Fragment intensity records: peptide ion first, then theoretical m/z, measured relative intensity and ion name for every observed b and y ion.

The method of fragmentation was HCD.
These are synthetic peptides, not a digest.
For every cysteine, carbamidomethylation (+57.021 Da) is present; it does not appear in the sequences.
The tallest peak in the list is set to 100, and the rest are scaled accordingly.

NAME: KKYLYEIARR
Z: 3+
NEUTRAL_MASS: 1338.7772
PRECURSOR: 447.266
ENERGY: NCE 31
# m/e	Rel. Int.	annotation
129.102	30	b2 2+
175.119	11	y1
257.197	2	b2
258.174	6	y4 2+
402.257	2	y3
404.227	8	y6 2+
460.769	16	y7 2+
515.341	3	y4
542.301	100	y8 2+
606.348	81	y9 2+
644.384	2	y5
807.447	4	y6
920.531	2	y7

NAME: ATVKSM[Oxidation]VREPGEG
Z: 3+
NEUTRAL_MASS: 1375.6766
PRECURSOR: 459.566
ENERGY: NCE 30
# m/e	Rel. Int.	annotation
173.092	78	b2
272.160	6	b3
359.156	7	y4
445.250	7	b8 2+
509.771	22	b9 2+
553.269	20	y10 2+
558.298	4	b10 2+
586.808	100	b11 2+
602.803	41	y11 2+
651.330	35	b12 2+
743.368	5	y7
977.436	16	y9

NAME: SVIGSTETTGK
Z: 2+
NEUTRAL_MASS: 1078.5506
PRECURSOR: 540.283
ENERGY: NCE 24
# m/e	Rel. Int.	annotation
187.108	53	b2
204.134	2	y2
300.192	14	b3
305.182	2	y3
357.213	4	b4
406.230	2	y4
447.232	68	y9 2+
496.767	1	y10 2+
535.272	3	y5
636.320	8	y6
723.352	20	y7
780.373	100	y8
893.457	96	y9

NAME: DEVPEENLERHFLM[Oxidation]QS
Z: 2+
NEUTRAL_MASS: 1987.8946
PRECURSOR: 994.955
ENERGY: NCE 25
# m/e	Rel. Int.	annotation
234.108	3	y2
245.077	24	b2
344.145	6	b3
381.144	11	y3
494.228	6	y4
641.296	4	y5
674.810	2	b11 2+
699.283	1	b6
710.338	3	y11 2+
748.344	5	b12 2+
778.355	5	y6
804.886	9	b13 2+
823.386	100	y13 2+
872.920	17	y14 2+
878.404	21	b14 2+
926.410	1	b8
934.456	7	y7
937.441	11	y15 2+
942.433	21	b15 2+
1063.499	3	y8
1176.583	1	y9
1211.554	3	b10
1290.626	3	y10
1348.613	2	b11

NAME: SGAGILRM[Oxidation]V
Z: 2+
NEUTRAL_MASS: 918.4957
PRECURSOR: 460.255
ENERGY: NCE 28
# m/e	Rel. Int.	annotation
118.086	4	y1
145.061	54	b2
216.098	24	b3
265.122	4	y2
273.119	31	b4
324.199	5	y5 2+
328.198	1	b7 2+
352.710	3	y6 2+
386.203	11	b5
388.228	6	y7 2+
401.716	2	b8 2+
421.223	25	y3
499.287	1	b6
534.307	100	y4
647.391	22	y5
655.389	5	b7
704.412	81	y6
775.449	19	y7
802.424	2	b8
832.471	7	y8

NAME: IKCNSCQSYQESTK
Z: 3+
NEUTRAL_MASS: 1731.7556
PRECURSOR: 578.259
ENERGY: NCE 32
# m/e	Rel. Int.	annotation
147.113	13	y1
242.186	15	b2
248.160	15	y2
296.650	2	y5 2+
302.150	12	b5 2+
335.193	38	y3
378.182	9	y6 2+
382.165	10	b6 2+
402.217	7	b3
421.698	2	y7 2+
464.235	39	y4
485.727	1	y8 2+
489.710	5	b8 2+
516.260	6	b4
565.743	3	y9 2+
571.242	1	b9 2+
592.294	56	y5
603.292	12	b5
746.296	7	y12 2+
755.357	67	y6
763.323	12	b6
793.832	4	b13 2+
810.343	30	y13 2+
842.389	100	y7
891.381	6	b7
970.448	22	y8
978.413	5	b8
1130.478	4	y9
1217.510	3	y10
1491.584	1	y12

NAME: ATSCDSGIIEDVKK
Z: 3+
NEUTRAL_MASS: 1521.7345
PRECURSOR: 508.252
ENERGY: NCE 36
# m/e	Rel. Int.	annotation
147.113	27	y1
173.092	36	b2
275.208	55	y2
366.219	12	y6 2+
374.276	41	y3
451.271	2	y8 2+
489.303	49	y4
494.787	2	y9 2+
552.301	5	y10 2+
618.346	88	y5
632.316	8	y11 2+
675.832	6	y12 2+
679.235	7	b7
731.430	100	y6
792.319	2	b8
844.514	14	y7
901.535	30	y8
988.567	31	y9
1103.594	40	y10

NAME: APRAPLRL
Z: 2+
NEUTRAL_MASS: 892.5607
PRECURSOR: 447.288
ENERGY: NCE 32
# m/e	Rel. Int.	annotation
132.102	71	y1
169.097	14	b2
247.148	14	b5 2+
325.198	43	b3
363.243	29	y6 2+
381.740	71	b7 2+
396.235	29	b4
411.769	14	y7 2+
498.340	57	y4
569.377	100	y5
606.372	86	b6

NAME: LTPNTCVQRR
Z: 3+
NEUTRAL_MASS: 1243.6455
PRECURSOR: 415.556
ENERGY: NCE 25
# m/e	Rel. Int.	annotation
215.139	9	b2
410.216	3	y6 2+
467.238	6	y7 2+
515.764	100	y8 2+
566.288	5	y9 2+

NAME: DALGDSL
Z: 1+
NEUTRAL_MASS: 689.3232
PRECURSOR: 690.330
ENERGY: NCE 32
# m/e	Rel. Int.	annotation
132.102	14	y1
187.071	100	b2
219.134	72	y2
300.155	72	b3
357.177	36	b4
391.182	9	y4
472.204	16	b5
504.266	23	y5
559.236	15	b6

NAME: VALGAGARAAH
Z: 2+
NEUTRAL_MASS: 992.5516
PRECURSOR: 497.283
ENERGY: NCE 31
# m/e	Rel. Int.	annotation
156.077	71	y1
171.113	44	b2
227.114	7	y2
284.197	7	b3
327.178	6	y7 2+
341.218	5	b4
355.688	21	y8 2+
412.230	97	y9 2+
447.749	46	y10 2+
454.252	3	y4
525.289	5	y5
582.311	41	y6
653.348	23	y7
710.369	100	y8
823.453	44	y9
838.489	23	b10
894.490	10	y10